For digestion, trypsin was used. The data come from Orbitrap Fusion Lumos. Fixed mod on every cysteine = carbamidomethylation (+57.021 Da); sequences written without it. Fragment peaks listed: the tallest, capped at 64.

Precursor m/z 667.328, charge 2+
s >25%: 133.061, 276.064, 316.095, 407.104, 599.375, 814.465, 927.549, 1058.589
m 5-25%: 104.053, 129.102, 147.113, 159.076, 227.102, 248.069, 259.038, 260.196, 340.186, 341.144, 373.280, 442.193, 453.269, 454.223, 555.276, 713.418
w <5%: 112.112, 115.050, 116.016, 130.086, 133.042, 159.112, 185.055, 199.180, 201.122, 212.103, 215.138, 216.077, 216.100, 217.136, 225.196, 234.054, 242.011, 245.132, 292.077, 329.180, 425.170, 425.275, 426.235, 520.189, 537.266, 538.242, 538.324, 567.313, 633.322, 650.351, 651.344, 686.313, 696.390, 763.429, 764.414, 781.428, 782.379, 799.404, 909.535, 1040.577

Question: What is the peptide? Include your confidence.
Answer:
1) DCMLTNPELLK (prob. 0.99)

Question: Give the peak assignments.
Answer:
ion	m/z
y1	147.113
y2	260.196
y3	373.280
y5	599.375
y6	713.418
y7	814.465
y8	927.549
y9	1058.589
b2	276.064
b3	407.104
b4	520.189
y1-H2O	129.102
y1-NH3	130.086
y6-NH3	696.390
y8-H2O	909.535
y9-H2O	1040.577
a2	248.069
internal-NP	212.103
internal-LT	215.138
internal-ML-CO	217.136
internal-PE	227.102
internal-ML	245.132
internal-CM	292.077
internal-LTN	329.180
internal-PEL	340.186
internal-NPE	341.144
internal-LTNP	426.235
internal-TNPE	442.193
internal-PELL	453.269
imm M	104.053
imm C(cam)	133.042

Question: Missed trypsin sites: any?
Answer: Zero.

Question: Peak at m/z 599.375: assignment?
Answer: You are looking at y5 at m/z 599.375, which corresponds to the last 5 residues (PELLK), charge 1+.